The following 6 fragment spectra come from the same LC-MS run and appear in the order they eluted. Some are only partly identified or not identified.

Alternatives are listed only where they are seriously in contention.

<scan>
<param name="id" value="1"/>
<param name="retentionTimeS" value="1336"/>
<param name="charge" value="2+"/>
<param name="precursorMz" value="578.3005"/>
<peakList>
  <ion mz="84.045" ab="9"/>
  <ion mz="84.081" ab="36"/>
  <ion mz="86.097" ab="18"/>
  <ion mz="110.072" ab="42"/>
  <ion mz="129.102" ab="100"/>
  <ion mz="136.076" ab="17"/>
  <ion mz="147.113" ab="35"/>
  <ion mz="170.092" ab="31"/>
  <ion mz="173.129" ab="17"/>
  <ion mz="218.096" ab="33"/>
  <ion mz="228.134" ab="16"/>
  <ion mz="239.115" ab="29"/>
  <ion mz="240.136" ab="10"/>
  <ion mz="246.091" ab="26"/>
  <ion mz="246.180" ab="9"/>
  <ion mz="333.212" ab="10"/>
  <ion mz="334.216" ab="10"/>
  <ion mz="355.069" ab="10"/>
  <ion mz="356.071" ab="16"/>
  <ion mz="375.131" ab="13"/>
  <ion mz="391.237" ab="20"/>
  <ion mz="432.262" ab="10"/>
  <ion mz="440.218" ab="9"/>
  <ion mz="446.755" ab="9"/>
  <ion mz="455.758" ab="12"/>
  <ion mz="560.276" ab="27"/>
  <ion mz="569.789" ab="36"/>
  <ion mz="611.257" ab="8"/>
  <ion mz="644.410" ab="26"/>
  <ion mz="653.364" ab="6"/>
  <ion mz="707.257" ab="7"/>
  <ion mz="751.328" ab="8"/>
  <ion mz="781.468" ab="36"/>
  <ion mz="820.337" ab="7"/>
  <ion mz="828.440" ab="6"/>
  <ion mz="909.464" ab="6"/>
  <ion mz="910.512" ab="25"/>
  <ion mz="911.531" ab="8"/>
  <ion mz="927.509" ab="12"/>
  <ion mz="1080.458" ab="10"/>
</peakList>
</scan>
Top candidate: NMEHVLREK (firm)
Molecular formula: C48H82N16O15S | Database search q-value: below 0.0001 | Residues whose order the peaks leave open: N1-M2, L6-E8
What each peak is: 147.113 y1; 644.410 y5; 781.468 y6; 391.237 y6(2+); 910.512 y7; 455.758 y7(2+); 246.091 b2; 375.131 b3; 611.257 b5; 129.102 y1-H2O; 446.755 y7-H2O(2+); 218.096 a2; 569.789 precursor-NH3(2+); 84.045 immonium E-H2O; 84.081 immonium K-NH3; 86.097 immonium L/I; 110.072 immonium H

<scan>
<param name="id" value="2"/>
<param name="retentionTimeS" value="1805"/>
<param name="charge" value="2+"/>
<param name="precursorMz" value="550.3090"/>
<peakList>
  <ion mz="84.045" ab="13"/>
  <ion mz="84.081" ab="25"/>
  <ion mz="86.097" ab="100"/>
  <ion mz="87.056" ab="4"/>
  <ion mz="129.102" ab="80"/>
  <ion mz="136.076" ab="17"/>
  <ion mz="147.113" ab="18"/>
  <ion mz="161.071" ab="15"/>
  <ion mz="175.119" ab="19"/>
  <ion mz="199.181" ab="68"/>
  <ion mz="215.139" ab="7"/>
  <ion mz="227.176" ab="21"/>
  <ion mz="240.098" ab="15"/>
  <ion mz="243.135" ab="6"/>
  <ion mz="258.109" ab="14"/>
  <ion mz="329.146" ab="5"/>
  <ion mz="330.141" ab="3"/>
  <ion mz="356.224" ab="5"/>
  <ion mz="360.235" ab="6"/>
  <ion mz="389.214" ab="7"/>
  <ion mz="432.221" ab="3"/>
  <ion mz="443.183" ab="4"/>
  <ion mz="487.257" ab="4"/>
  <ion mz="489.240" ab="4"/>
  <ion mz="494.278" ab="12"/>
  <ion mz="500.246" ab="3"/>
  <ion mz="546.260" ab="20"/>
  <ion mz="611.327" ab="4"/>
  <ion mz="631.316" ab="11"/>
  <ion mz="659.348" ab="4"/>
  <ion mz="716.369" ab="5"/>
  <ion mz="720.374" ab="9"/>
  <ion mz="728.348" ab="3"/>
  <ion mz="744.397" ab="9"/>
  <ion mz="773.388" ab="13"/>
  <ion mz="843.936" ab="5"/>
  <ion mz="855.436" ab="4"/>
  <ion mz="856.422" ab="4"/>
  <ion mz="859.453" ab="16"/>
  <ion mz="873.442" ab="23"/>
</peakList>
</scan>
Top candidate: IIEINQNQK (firm)
Molecular formula: C47H82N14O16 | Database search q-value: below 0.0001 | Residues whose order the peaks leave open: N5-Q6, N7-Q8
What each peak is: 147.113 y1; 389.214 y3; 631.316 y5; 744.397 y6; 873.442 y7; 227.176 b2; 129.102 y1-H2O; 500.246 y4-NH3; 855.436 y7-H2O; 856.422 y7-NH3; 199.181 a2; 215.139 int. IE-CO; 243.135 int. IE; 84.045 immonium E-H2O; 84.081 immonium K-NH3; 86.097 immonium L/I; 87.056 immonium N

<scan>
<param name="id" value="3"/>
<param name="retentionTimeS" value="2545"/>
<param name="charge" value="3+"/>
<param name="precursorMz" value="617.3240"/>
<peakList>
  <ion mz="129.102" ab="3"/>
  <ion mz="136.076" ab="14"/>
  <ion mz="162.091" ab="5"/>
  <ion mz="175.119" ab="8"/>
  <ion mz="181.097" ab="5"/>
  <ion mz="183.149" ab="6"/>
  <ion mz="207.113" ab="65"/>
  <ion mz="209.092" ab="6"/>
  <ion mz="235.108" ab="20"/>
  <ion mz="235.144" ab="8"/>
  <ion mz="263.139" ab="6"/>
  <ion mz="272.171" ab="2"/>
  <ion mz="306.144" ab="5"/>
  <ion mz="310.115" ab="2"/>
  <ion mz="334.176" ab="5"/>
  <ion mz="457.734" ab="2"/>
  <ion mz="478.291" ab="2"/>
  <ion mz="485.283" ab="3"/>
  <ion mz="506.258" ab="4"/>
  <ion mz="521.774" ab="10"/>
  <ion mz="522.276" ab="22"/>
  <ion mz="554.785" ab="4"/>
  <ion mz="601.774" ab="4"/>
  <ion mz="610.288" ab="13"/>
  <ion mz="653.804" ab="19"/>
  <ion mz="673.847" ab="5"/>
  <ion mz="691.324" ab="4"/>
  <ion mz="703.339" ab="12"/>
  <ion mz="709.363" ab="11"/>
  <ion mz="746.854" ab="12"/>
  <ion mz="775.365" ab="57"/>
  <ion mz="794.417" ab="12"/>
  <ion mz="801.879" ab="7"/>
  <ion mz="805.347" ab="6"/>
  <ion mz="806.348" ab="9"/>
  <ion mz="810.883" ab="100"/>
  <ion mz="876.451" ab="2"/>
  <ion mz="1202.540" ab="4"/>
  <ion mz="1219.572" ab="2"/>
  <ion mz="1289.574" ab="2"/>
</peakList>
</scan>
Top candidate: VYAVATSTNTPCTRIPR (good)
Molecular formula: C79H132N24O25S | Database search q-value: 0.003 | Residues whose order the peaks leave open: V1-Y2, T6-I15
What each peak is: 175.119 y1; 272.171 y2; 673.847 y12(2+); 709.363 y13(2+); 794.417 y15(2+); 263.139 b2; 334.176 b3; 235.144 a2; 136.076 immonium Y

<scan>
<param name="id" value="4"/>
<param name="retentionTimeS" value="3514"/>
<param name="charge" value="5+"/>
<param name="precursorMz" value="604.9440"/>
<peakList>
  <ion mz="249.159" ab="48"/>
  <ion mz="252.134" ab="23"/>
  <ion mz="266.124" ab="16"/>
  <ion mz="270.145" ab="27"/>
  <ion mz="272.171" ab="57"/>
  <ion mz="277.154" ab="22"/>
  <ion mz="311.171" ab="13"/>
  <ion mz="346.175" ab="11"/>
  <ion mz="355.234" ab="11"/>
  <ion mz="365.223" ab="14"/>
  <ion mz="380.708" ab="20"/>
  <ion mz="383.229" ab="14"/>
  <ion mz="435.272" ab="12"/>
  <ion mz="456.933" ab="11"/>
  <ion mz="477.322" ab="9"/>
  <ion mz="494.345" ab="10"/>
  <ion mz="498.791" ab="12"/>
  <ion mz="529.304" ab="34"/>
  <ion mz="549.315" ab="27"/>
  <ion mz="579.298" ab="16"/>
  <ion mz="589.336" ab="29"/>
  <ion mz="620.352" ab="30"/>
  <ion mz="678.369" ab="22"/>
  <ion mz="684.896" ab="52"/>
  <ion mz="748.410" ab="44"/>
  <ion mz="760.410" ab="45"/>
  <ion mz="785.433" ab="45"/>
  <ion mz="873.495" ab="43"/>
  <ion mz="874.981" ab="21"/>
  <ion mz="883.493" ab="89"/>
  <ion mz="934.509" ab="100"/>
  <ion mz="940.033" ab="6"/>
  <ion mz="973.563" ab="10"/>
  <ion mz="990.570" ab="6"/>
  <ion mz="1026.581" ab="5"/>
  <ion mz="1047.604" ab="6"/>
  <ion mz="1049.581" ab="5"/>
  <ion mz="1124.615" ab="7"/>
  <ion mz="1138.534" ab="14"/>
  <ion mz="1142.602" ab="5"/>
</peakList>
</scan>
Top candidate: LAIHNPNLPATLPVNSPTLPPVRYNRR (good)
Molecular formula: C136H222N42O36 | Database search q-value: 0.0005 | Residues whose order the peaks leave open: L1-H4, P6-N7, P9-T11, P13-V14, N15-S16, P17-L19, P20-R27
What each peak is: 529.304 y8(2+); 684.896 y11(2+); 456.933 y11(3+); 785.433 y13(2+); 883.493 y15(2+); 589.336 y15(3+); 940.033 y16(2+); 435.272 b4; 549.315 b5; 760.410 b7; 380.708 b7(2+); 873.495 b8; 874.981 y15-NH3(2+); 1124.615 b11-H2O; 252.134 int. PAT-H2O; 270.145 int. PAT; 311.171 int. PVN; 383.229 int. LPAT

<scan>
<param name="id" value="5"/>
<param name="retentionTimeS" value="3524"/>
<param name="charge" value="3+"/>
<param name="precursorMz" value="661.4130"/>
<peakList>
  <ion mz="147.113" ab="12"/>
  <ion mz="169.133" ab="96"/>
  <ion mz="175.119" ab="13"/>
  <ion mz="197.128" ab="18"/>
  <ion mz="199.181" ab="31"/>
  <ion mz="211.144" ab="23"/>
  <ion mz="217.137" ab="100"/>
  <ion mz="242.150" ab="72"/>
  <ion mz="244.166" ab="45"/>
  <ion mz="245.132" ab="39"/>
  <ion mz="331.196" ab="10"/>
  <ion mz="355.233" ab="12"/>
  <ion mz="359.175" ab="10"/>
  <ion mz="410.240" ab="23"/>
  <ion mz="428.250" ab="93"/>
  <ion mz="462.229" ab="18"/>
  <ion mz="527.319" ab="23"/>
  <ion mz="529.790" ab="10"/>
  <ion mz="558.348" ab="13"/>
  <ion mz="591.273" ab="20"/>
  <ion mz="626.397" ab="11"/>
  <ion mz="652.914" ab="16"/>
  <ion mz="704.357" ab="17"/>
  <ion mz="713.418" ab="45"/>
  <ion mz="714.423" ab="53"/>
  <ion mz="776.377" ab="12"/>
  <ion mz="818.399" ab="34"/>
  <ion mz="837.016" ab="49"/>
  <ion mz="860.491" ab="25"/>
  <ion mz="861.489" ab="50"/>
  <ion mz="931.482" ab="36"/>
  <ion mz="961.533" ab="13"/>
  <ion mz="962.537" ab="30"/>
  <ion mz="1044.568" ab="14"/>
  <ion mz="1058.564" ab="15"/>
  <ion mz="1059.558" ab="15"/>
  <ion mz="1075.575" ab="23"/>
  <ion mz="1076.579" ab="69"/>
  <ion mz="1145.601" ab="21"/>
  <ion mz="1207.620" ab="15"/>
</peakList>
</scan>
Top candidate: LPVPSAIPKPATRVPLIGR (tentative)
What each peak is: 175.119 y1; 652.914 y12(2+); 837.016 y16(2+); 558.348 y16(3+); 211.144 b2; 527.319 b11-H2O(2+)
Apparently also in the isolation window: IMNTFSVVPSPK/2 at m/z 660.35, with 147.113 y1; 244.166 y2; 245.132 b2; 331.196 y3; 359.175 b3; 428.250 y4; 713.418 y7; 860.491 y8; 961.533 y9; 1075.575 y10

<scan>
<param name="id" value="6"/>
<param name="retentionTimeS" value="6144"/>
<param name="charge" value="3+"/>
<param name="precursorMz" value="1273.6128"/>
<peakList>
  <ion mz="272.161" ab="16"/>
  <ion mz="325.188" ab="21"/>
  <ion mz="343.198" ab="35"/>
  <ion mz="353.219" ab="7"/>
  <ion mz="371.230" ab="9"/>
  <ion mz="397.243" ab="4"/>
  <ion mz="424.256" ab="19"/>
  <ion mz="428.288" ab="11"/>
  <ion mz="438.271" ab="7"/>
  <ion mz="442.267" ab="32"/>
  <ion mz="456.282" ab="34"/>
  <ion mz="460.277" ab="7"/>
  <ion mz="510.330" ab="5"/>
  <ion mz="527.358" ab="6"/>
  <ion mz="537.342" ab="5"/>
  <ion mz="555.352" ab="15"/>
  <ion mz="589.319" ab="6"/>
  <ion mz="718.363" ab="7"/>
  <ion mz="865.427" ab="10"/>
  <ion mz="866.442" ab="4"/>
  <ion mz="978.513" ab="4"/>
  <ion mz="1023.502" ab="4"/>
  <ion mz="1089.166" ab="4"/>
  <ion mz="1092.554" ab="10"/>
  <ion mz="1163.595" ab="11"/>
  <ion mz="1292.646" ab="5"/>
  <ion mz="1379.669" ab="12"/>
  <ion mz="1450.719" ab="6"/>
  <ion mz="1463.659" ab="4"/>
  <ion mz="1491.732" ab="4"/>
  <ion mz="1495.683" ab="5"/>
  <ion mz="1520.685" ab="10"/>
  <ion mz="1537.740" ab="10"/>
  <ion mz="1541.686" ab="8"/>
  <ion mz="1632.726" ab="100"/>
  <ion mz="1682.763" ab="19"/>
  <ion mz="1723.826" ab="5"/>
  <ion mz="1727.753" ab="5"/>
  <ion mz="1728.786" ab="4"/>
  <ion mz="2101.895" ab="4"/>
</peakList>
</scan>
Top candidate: AISALVPQGGPVLCRDEMEEWSASEANLFEEALEK (good)
Molecular formula: C166H260N42O57S2 | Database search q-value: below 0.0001 | Residues whose order the peaks leave open: A1-S3, P7-E20, A32-K35
What each peak is: 460.277 y4; 589.319 y5; 718.363 y6; 865.427 y7; 978.513 y8; 1092.554 y9; 1163.595 y10; 1292.646 y11; 1379.669 y12; 1450.719 y13; 1537.740 y14; 1723.826 y15; 272.161 b3; 343.198 b4; 456.282 b5; 555.352 b6; 371.230 y3-H2O; 442.267 y4-H2O; 325.188 b4-H2O; 438.271 b5-H2O; 537.342 b6-H2O; 428.288 a5; 527.358 a6

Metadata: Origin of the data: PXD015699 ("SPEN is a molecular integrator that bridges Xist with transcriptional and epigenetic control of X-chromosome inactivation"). Sample source (organism): Mus musculus. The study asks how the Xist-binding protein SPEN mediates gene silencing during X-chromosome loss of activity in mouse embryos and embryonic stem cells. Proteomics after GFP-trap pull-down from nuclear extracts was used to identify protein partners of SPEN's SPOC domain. Sample details: material: nuclear extract; extract: GFP-trap immunoprecipitate. The protein sample was treated with trypsin for digestion. MS2 spectra: HCD, acquired on Q Exactive HF-X.